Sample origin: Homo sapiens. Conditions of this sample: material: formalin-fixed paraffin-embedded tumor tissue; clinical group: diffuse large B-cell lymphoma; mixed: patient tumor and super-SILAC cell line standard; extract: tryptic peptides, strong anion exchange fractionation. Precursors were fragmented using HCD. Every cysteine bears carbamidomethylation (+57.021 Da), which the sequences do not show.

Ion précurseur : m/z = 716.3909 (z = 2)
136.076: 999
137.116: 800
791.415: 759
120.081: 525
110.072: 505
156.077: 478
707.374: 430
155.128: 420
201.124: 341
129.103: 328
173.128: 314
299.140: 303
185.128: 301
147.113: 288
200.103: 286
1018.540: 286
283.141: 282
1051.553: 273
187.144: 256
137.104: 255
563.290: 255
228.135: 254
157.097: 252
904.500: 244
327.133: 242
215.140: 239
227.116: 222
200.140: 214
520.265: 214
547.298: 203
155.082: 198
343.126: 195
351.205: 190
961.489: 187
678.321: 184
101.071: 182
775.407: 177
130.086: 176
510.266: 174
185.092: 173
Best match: QATINIGTIGHVAH [0.99]
Calculated mass: 1430.7630 Da | Precursor mass error: +3.0 ppm | Backbone bonds with an ion: 7 of 13 | Observed mass: 1430.767 Da | Order taken from the database: Q1-A2, T3-I4, G7-I9, G10-V12
Peak annotations: 101.071 (a1), 110.072 (imm(H)), 156.077 (y1), 200.103 (b2), 227.116 (y2), 283.141 (b3-H2O), 510.266 (b5-H2O), 520.265 (y5), 791.415 (y8), 904.500 (y9), 1018.540 (y10)